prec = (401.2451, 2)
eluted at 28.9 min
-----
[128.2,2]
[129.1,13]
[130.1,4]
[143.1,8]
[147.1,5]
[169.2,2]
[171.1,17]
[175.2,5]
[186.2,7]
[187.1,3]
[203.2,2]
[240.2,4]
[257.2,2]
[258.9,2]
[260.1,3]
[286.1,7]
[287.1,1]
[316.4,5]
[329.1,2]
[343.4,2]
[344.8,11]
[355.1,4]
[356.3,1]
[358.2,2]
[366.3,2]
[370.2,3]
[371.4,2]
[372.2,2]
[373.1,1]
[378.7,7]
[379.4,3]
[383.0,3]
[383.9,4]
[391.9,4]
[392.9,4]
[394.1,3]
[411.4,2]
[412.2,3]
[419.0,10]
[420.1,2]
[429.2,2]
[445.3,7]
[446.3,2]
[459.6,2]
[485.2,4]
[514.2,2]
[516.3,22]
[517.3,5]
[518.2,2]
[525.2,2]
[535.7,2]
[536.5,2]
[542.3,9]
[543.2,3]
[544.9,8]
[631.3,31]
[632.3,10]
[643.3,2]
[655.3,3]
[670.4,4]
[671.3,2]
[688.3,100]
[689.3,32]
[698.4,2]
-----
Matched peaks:
* 147.1 = y1
* 260.1 = y2
* 445.3 = y3
* 516.3 = y4
* 631.3 = y5
* 688.3 = y6
* 344.8 = y6²⁺
* 171.1 = b2
* 286.1 = b3
* 542.3 = b5
* 655.3 = b6
* 129.1 = y1-H2O
* 670.4 = y6-H2O
* 525.2 = b5-NH3
* 143.1 = a2
* 446.3 = y3 iso1
* 517.3 = y4 iso1
* 543.2 = b5 iso1
* 632.3 = y5 iso1
* 689.3 = y6 iso1
Shortlist:
#1 LGDAK(+57.02)LK	90%
Modified residues: carbamidomethylation on K5
Molecular formula: C35H64N10O11
Calculated monoisotopic mass: 800.4756 Da
Error: +0.1 ppm
Bonds covered: 6 of 6
Order not shown by the fragments: none

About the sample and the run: Proteolysis was carried out with trypsin. The data were collected using HCD fragmentation. Fragments were measured at unit resolution, so match them within 0.5 m/z.